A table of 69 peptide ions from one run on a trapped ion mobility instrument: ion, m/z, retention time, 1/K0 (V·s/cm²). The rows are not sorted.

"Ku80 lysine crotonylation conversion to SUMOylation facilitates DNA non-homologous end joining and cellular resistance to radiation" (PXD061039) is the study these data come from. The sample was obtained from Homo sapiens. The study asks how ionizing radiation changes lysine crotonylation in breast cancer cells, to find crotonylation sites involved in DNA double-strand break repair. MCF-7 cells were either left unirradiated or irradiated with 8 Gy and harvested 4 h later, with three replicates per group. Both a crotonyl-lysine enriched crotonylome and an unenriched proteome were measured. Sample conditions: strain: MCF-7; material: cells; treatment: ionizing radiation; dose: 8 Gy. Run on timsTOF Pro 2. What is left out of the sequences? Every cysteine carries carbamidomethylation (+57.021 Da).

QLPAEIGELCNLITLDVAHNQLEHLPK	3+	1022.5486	80.1	1.200
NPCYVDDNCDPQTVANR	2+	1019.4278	18.0	1.165
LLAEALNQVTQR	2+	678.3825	39.6	0.986
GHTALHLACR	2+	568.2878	1.4	0.898
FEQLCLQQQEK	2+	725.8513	23.2	1.004
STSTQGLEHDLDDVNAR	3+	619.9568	23.7	0.852
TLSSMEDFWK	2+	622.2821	50.3	0.912
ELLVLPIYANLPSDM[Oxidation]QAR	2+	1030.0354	76.7	1.208
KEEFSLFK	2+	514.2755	25.2	0.851
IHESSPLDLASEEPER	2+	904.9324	29.2	1.113
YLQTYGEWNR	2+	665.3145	25.7	0.960
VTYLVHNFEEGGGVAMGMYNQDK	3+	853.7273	49.7	1.120
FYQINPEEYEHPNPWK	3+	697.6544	45.9	0.951
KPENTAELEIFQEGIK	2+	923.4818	42.5	1.145
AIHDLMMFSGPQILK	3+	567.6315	59.8	0.861
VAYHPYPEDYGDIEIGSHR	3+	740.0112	31.5	1.026
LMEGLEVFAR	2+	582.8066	53.3	0.907
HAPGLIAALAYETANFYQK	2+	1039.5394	72.4	1.319
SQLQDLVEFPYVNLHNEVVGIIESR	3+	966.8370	83.7	1.024
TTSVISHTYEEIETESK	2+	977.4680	32.4	1.191
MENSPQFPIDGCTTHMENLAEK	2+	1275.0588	41.8	1.303
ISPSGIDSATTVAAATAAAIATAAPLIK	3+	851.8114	87.0	1.132
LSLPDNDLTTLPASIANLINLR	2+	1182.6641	88.5	1.307
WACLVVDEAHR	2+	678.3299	25.4	1.026
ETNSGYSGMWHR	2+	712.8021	12.0	0.978
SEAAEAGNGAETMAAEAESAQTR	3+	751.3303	28.1	1.019
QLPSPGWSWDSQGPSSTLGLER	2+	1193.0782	64.4	1.265
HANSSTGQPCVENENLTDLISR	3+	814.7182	39.8	0.951
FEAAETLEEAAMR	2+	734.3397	43.8	0.995
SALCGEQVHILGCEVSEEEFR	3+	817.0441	48.9	0.956
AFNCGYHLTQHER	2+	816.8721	7.4	1.086
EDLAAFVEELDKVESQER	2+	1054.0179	75.3	1.225
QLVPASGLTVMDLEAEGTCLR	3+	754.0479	72.0	1.077
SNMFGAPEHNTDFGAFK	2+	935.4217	38.3	1.135
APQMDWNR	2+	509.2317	14.1	0.843
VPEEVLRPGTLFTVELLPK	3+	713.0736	75.1	0.893
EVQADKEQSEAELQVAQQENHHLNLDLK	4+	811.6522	34.5	1.021
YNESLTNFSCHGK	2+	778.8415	13.9	1.045
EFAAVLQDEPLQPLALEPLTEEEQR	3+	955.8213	80.7	1.060
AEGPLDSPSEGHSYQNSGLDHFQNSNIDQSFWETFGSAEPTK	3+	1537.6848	66.0	1.192
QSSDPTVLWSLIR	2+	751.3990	71.8	1.021
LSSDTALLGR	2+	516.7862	21.7	0.844
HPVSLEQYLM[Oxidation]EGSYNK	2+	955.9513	38.4	1.152
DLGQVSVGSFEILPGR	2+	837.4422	69.8	1.077
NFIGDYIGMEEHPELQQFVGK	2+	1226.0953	68.9	1.347
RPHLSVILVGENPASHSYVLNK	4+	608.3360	35.0	0.955
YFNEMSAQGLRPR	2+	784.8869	23.6	1.081
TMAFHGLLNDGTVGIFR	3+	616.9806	62.5	0.859
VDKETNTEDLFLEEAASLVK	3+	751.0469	76.6	0.936
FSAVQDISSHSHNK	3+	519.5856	7.4	0.817
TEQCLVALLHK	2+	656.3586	32.4	0.996
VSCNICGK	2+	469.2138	4.0	0.817
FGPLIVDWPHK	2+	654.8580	52.2	0.964
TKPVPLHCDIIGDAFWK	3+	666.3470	47.5	0.881
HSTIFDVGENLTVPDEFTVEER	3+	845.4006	69.4	0.955
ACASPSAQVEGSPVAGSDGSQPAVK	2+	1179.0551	20.7	1.244
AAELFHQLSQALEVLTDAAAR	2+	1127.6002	86.5	1.312
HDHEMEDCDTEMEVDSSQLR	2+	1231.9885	21.5	1.235
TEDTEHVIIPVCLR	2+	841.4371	42.6	1.096
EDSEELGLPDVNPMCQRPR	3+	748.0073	44.4	0.895
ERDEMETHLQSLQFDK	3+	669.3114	29.2	0.879
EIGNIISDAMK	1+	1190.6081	44.0	1.109
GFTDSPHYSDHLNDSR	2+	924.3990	12.1	1.122
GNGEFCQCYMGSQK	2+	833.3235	15.8	1.051
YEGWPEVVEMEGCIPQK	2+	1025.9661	61.1	1.183
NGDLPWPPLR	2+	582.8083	50.6	0.896
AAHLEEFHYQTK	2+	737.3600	9.5	1.026
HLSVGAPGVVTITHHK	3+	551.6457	14.5	0.917
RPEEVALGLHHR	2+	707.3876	6.2	1.045